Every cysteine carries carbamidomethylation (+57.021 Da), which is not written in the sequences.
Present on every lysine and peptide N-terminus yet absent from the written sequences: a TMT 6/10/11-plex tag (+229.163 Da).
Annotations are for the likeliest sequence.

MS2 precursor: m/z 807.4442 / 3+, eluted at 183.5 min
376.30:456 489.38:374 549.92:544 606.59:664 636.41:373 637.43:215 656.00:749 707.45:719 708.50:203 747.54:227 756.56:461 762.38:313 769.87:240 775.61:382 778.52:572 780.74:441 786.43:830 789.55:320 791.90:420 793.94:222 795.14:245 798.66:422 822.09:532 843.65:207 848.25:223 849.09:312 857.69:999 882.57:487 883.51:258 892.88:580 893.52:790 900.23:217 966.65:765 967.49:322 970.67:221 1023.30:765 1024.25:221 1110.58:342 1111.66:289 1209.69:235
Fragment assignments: 376.30 -> y1, 489.38 -> y2, 636.41 -> y3, 707.45 -> y4, 778.52 -> y5, 1110.58 -> y8, 1209.69 -> y9, 549.92 -> b8(2+), 606.59 -> b9(2+), 656.00 -> b10(2+), 756.56 -> b12(2+), 822.09 -> b13(2+), 857.69 -> b14(2+), 892.88 -> b15(2+), 966.65 -> b16(2+), 1023.30 -> b17(2+), 747.54 -> b12-H2O(2+), 708.50 -> y4+i, 1111.66 -> y8+i
First choice: GAM(ox)LTHQNIVSNMAAFLK (0.99)
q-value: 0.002; Protein's organism: Rattus norvegicus; Observed mass: 2419.311 Da

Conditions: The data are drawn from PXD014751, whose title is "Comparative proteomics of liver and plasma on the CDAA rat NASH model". Sample from Rattus norvegicus. Sample conditions: strain: Han Wistar (RjHan:WI); time: 12 weeks on diet; diet: CDAA and CSAA animals mixed in one TMT plex. The enzyme used for digestion was trypsin. MS instrument: Orbitrap Fusion Lumos | fragmentation: CID. MS2 resolution: low (0.5 m/z tolerance).